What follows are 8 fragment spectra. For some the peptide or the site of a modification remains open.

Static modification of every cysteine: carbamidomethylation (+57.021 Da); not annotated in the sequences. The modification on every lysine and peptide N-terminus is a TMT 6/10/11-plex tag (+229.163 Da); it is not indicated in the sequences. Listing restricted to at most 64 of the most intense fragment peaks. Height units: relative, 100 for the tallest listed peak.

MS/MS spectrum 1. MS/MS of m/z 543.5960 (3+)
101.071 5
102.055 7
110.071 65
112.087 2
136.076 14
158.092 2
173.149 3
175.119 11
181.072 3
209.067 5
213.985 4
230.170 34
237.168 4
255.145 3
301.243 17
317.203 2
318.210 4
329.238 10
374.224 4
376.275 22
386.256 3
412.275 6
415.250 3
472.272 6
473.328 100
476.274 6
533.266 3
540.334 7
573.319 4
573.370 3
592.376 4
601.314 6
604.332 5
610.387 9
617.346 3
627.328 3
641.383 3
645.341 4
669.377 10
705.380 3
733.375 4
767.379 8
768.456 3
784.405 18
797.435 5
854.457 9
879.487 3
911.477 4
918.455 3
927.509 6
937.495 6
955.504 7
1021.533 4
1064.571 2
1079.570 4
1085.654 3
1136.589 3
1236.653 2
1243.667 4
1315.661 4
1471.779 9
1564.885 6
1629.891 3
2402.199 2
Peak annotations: 112.087 [imm R-NH3]; 136.076 [imm Y]; 158.092 [y1-NH3+]; 175.119 [y1+]; 230.170 [intact tag]; 255.145 [y2-NH3+]; 374.224 [b2+]; 533.266 [y5+]; 617.346 [a5+]; 627.328 [b5-H2O+]; 645.341 [b5+]
Shortlist:
1. GSPSSYNSSSSSPR, probability 0.90
Mods: only the fixed ones | Calculated monoisotopic mass: 1627.7641 Da | Source protein: Epsin-3 (EPN3, Q9H201) | Protein positions: 181-194 | Species: Homo sapiens

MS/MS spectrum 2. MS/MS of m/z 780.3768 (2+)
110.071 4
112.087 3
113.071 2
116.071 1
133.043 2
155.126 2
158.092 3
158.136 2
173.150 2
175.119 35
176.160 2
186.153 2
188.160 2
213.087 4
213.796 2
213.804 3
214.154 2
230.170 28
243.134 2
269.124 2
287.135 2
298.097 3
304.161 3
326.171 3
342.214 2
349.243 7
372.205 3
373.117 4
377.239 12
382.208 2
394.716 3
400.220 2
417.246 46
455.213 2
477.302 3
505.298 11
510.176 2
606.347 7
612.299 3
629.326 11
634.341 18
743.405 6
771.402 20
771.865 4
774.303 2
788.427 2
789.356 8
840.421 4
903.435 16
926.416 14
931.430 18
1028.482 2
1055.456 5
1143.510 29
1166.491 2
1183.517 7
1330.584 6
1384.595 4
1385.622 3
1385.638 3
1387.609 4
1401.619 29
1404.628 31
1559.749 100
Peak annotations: 110.071 [imm H]; 112.087 [imm R-NH3]; 133.043 [imm C(cam)]; 158.092 [y1-NH3+]; 175.119 [y1+]; 213.087 [internal PD]; 230.170 [intact tag]; 243.134 [internal LE]; 287.135 [y2-NH3+]; 298.097 [internal HC]; 304.161 [y2+]; 326.171 [internal PDL]; 349.243 [a1+]; 373.117 [internal CPD]; 377.239 [b1+]; 400.220 [y3-NH3+]; 417.246 [y3+]; 455.213 [internal PDLE]; 477.302 [a2+]; 505.298 [b2+]; 510.176 [internal HCPD]; 606.347 [a3+]; 612.299 [y5-NH3+]; 629.326 [y5+]; 634.341 [b3+]; 743.405 [a4+]; 771.402 [b4+]; 771.865 [prec-NH3++]; 789.356 [y6+]; 903.435 [a5+]; 926.416 [y7+]; 931.430 [b5+]; 1028.482 [b6+]; 1055.456 [y8+]; 1143.510 [b7+]; 1166.491 [y9-NH3+]; 1183.517 [y9+]; 1385.638 [b9+]; 1559.749 [prec+]
Shortlist:
1. FQEHCPDLER, probability 0.99
Mods: only the fixed ones | Calculated monoisotopic mass: 1558.7401 Da | Source protein: Periplakin (PPL, O60437) | Protein positions: 690-699 | Species: Homo sapiens

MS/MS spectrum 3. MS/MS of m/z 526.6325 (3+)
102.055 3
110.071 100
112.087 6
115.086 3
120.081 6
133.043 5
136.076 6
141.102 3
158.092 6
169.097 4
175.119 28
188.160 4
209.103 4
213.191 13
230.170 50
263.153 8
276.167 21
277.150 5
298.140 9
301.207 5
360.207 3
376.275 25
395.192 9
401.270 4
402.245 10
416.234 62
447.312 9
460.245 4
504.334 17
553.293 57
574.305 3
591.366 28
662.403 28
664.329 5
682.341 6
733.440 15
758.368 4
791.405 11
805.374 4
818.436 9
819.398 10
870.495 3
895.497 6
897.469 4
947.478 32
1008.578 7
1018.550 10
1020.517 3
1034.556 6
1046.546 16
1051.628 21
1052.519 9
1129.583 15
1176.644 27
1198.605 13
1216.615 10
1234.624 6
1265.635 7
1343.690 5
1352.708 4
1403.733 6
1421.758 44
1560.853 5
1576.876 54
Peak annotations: 112.087 [imm R-NH3]; 158.092 [y1-NH3+]; 175.119 [y1+]; 230.170 [intact tag]; 402.245 [y3+]; 1176.644 [b6+]
Shortlist:
1. MKQSQDLNR, probability 0.80
2. something unlisted, probability 0.20

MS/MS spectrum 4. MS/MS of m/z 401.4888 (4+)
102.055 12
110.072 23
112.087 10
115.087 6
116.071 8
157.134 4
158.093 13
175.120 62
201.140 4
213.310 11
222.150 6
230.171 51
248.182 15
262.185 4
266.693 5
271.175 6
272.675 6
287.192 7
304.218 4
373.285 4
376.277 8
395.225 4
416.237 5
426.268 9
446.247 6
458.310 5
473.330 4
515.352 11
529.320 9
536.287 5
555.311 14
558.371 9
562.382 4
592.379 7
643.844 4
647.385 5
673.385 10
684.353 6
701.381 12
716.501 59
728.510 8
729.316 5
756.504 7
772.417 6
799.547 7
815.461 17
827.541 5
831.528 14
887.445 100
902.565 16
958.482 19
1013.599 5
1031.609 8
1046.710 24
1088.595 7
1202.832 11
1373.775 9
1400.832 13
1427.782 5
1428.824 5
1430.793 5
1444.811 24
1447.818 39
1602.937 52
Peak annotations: 102.055 [imm E]; 112.087 [imm R-NH3]; 158.093 [y1-NH3+]; 175.120 [y1+]; 222.150 [b2++]; 230.171 [intact tag]; 266.693 [y2++]; 287.192 [b1+]; 426.268 [b2-NH3+]; 515.352 [y2-NH3+]; 536.287 [b8++]; 555.311 [b3-NH3+]; 673.385 [a4+]; 684.353 [b4-NH3+]; 701.381 [b4+]; 716.501 [y4+]; 772.417 [b5+]; 831.528 [y5+]; 887.445 [b6+]; 902.565 [y6+]; 958.482 [b7+]; 1013.599 [y7-H2O+]; 1031.609 [y7+]; 1400.832 [a9+]; 1428.824 [b9+]; 1602.937 [prec+]
Shortlist:
1. GREEADALKR, probability 0.99
Mods: only the fixed ones | Calculated monoisotopic mass: 1601.9255 Da | Source protein: Protein FAM83G (FAM83G, A6ND36) | Protein positions: 673-682 | Species: Homo sapiens

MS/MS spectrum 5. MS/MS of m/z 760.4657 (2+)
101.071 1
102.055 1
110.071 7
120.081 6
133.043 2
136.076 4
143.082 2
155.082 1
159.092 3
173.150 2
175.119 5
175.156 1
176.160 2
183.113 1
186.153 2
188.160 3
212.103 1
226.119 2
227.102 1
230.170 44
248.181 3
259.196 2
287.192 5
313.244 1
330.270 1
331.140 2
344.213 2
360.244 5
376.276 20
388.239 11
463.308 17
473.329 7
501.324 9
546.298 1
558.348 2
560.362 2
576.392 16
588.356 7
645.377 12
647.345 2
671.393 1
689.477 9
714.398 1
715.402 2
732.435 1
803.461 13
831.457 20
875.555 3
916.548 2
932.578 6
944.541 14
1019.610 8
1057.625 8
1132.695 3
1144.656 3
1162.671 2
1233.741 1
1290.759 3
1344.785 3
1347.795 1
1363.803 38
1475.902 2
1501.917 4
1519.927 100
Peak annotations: 159.092 [imm W]; 230.170 [intact tag]; 259.196 [a1+]; 287.192 [b1+]; 331.140 [internal SGW]; 360.244 [a2+]; 376.276 [y1+]; 388.239 [b2+]; 463.308 [y2+]; 473.329 [a3+]; 501.324 [b3+]; 560.362 [a4+]; 576.392 [y3+]; 588.356 [b4+]; 645.377 [b5+]; 689.477 [y4+]; 803.461 [a6+]; 831.457 [b6+]; 875.555 [y5+]; 916.548 [a7+]; 932.578 [y6+]; 944.541 [b7+]; 1019.610 [y7+]; 1057.625 [b8+]; 1132.695 [y8+]; 1144.656 [b9+]; 1233.741 [y9+]; 1519.927 [prec+]
Shortlist:
1. GTLSGWILSK, probability 0.99
Mods: only the fixed ones | Calculated monoisotopic mass: 1518.9176 Da | Source protein: Calnexin (CANX, P27824) | Protein positions: 78-87 | Species: Homo sapiens

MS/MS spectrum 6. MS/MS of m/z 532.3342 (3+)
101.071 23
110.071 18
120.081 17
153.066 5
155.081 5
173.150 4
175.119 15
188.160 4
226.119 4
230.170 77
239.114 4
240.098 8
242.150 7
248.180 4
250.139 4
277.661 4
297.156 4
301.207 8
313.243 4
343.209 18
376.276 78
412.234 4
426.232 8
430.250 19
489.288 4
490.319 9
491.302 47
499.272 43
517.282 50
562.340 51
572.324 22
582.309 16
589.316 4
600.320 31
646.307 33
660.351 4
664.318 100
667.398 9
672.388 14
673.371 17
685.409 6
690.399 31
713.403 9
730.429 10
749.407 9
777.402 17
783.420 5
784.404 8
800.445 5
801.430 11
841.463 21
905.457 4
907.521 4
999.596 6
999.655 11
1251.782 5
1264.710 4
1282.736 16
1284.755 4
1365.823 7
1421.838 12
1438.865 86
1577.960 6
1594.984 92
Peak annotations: 101.071 [imm Q]; 230.170 [intact tag]; 376.276 [y1+]; 1251.782 [y6+]; 1594.984 [prec+]
Shortlist:
1. NLNYQKK, probability 0.85
2. something unlisted, probability 0.15
Mods: only the fixed ones | Calculated monoisotopic mass: 1593.9811 Da | Source protein: Methylcrotonoyl-CoA carboxylase beta chain, mitochondrial (MCCC2, Q9HCC0) | Protein positions: 293-299 | Species: Homo sapiens

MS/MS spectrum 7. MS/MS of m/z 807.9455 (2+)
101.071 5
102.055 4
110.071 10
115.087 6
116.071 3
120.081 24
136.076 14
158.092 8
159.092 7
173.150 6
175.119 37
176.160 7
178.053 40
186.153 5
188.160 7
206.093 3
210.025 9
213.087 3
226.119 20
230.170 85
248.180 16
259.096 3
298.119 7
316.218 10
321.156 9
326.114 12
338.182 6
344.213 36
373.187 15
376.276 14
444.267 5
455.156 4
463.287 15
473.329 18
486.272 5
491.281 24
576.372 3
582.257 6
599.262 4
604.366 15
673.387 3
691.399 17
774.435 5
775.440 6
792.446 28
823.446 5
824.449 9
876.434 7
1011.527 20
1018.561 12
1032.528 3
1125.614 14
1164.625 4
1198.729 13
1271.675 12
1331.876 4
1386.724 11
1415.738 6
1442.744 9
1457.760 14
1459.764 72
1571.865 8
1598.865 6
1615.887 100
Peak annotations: 101.071 [imm Q]; 120.081 [imm F]; 136.076 [imm Y]; 158.092 [y1-NH3+]; 175.119 [y1+]; 230.170 [intact tag]; 316.218 [a1+]; 321.156 [y2-NH3+]; 338.182 [y2+]; 344.213 [b1+]; 373.187 [internal PQF]; 463.287 [a2+]; 486.272 [internal PQFL]; 491.281 [b2+]; 576.372 [a3+]; 604.366 [b3+]; 673.387 [b4-H2O+]; 691.399 [b4+]; 774.435 [b5-H2O+]; 792.446 [b5+]; 823.446 [y6+]; 1011.527 [y8+]; 1164.625 [b8+]; 1271.675 [y10+]
Shortlist:
1. NFLSTPQFLYR, probability 0.99
Mods: only the fixed ones | Calculated monoisotopic mass: 1613.8769 Da | Source protein: Derlin-1 (DERL1, Q9BUN8) | Protein positions: 198-208 | Species: Homo sapiens

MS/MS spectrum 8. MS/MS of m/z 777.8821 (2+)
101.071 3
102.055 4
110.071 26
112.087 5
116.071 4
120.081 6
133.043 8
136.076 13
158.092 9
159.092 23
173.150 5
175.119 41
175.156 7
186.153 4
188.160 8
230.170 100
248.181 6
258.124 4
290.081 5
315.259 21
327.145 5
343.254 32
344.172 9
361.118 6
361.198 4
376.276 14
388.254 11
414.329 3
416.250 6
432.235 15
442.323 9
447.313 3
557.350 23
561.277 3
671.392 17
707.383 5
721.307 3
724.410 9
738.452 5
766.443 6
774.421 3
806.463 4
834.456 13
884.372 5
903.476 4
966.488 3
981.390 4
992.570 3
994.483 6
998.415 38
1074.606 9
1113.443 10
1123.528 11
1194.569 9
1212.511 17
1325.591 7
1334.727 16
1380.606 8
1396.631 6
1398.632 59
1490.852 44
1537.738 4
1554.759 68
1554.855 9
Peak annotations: 102.055 [imm E]; 112.087 [imm R-NH3]; 133.043 [imm C(cam)]; 136.076 [imm Y]; 158.092 [y1-NH3+]; 159.092 [imm W]; 175.119 [y1+]; 230.170 [intact tag]; 315.259 [a1+]; 343.254 [b1+]; 344.172 [y2-NH3+]; 361.118 [internal CEA]; 361.198 [y2+]; 414.329 [a2+]; 432.235 [y3+]; 442.323 [b2+]; 557.350 [b3+]; 561.277 [y4+]; 671.392 [b4+]; 721.307 [y5+]; 806.463 [a5+]; 834.456 [b5+]; 884.372 [y6+]; 966.488 [a6+]; 981.390 [y7-NH3+]; 994.483 [b6+]; 998.415 [y7+]; 1113.443 [y8+]; 1123.528 [b7+]; 1194.569 [b8+]; 1212.511 [y9+]; 1554.759 [prec+]
Shortlist:
1. LVDNYCEAWR, probability 0.99
Mods: only the fixed ones | Calculated monoisotopic mass: 1553.7500 Da | Source protein: Collagen alpha-1(XV) chain (COL15A1, P39059) | Protein positions: 1334-1343 | Species: Homo sapiens

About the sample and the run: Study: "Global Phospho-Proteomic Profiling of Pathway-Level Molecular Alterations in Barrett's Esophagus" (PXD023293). Species sampled: Homo sapiens. Proteolysis: trypsin. Analysis was carried out on Q Exactive HF-X. The peak lists were processed by MaxQuant, which moves fragments of known charge to their 1+ m/z.